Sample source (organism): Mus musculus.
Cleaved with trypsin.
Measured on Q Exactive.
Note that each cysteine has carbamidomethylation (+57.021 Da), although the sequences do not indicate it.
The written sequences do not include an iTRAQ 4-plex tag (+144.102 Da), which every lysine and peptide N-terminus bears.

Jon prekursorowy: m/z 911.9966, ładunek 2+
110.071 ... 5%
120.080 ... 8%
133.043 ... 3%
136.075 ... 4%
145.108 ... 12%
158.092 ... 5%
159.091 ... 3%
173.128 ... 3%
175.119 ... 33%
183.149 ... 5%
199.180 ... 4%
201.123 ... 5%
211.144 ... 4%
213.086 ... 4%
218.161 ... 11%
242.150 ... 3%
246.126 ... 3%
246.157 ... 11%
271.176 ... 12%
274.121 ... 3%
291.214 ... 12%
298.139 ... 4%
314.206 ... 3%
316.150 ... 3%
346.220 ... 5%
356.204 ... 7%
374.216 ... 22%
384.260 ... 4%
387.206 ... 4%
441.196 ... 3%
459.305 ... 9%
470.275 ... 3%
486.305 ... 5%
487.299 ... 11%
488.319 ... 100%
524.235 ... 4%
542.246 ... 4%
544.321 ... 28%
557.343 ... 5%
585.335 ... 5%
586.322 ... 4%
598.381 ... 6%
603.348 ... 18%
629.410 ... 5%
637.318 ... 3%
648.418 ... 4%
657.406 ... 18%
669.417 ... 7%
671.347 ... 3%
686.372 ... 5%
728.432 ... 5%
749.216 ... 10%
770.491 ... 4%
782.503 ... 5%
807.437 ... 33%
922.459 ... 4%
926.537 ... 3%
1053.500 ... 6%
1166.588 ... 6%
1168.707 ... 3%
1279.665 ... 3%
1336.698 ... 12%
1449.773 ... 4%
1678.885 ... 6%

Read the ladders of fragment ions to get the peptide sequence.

For the precursor at m/z 911.9966 in charge state 2+, the neutral mass is 1821.979 Da.

y series (read from the C-terminus; start 19.018, water plus a proton):
y1 175.119: +156.101 = R
y? 488.319: +313.200 = a stretch of undetermined residues
y? 603.348: +115.029 = tentatively D
y? 807.437: +204.089 = a gap, perhaps F + G
y? 922.459: +115.022 = D
y? 1053.500: +131.041 = M
y? 1166.588: +113.088 = L/I
y? 1279.665: +113.077 = L/I
y? 1336.698: +57.033 = G
y? 1449.773: +113.075 = L/I
From the last y ion up to MH+: 373.21 = a gap, perhaps Q + T, after taking off the terminal +144.10

b-ion ladder, read starting at the N-terminus, from a single proton (1.007):
b1 246.157: +245.150 = T with the terminal +144.10
b2 374.216: +128.059 = Q
b3 487.299: +113.083 = L/I
b4 544.321: +57.022 = G
b5 657.406: +113.085 = L/I
b6 770.491: +113.085 = L/I

That gives TQLGLLMD<204.089><115.029><313.200>R; these steps do not settle the rest. L stands for leucine or isoleucine, which have the same mass.

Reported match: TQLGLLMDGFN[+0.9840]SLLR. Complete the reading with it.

The gap of 204.089 is GF, calculated 204.090.
The gap of 115.029 is N[+0.9840], calculated 115.027.
The gap of 313.200 is SLL, calculated 313.200.
The whole peptide comes to 1821.978 Da, against 1821.979 measured.

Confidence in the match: almost certain, 99%
Fragment ions:
ion	m/z
immonium F	120.080
intact tag	145.108
y(1)-NH3	158.092
int. SL-CO	173.128
y(1)	175.119
int. SL	201.123
a(1)	218.161
int. QL	242.150
b(1)	246.157
y(2)-NH3	271.176
int. N[+0.9840]SL-H2O	298.139
int. SLL	314.206
int. N[+0.9840]SL	316.150
a(2)	346.220
b(2)-H2O	356.204
b(2)	374.216
y(3)-NH3	384.260
a(3)	459.305
b(3)-NH3	470.275
b(3)	487.299
y(4)	488.319
b(4)	544.321
y(5)-H2O	585.335
y(5)-NH3	586.322
y(5)	603.348
a(5)	629.410
b(5)	657.406
b(6)	770.491
y(7)	807.437
y(8)	922.459
y(9)	1053.500
y(10)	1166.588
y(11)	1279.665
y(12)	1336.698
y(13)	1449.773